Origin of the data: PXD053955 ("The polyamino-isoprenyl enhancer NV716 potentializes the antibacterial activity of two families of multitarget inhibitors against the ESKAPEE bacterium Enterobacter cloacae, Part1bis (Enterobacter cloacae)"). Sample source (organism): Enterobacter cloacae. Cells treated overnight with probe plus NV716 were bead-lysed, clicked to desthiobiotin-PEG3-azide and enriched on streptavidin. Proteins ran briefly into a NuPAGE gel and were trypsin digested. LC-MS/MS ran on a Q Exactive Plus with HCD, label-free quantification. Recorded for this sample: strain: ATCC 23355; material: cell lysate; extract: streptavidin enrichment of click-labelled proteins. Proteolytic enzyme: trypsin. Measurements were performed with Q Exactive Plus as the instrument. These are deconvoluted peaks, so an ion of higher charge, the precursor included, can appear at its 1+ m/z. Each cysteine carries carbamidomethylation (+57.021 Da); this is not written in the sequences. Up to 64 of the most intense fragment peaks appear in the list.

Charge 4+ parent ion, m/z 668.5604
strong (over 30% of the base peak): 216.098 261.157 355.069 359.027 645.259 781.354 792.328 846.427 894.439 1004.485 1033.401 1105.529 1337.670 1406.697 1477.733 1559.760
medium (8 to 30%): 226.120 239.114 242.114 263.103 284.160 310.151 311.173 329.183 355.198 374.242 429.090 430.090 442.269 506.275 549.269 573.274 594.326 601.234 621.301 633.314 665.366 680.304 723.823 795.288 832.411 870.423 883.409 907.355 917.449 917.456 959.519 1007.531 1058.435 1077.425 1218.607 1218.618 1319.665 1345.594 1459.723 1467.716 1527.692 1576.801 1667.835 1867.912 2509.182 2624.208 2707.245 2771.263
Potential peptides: {"THAPVDFDTSVASTITSHDAGYINK with an aluminium ion in place of three protons (+23.958 Da) (unlocalised)": 0.90}
Observed mass: 2670.212 Da
Annotation: 1477.733 -> y14; 1105.529 -> y10; 1406.697 -> y13; 645.259 -> b6; 261.157 -> y2; 1004.485 -> y9; 792.328 -> b7; 1319.665 -> y12; 907.355 -> b8; 917.449 -> y8; 239.114 -> b2; 1576.801 -> y15; 665.366 -> y6; 310.151 -> b3; 1218.607 -> y11; 594.326 -> y5; 1459.723 -> y14-H2O; 263.103 -> internal FD; 1077.425 -> b10-H2O; 374.242 -> y3; 506.275 -> b5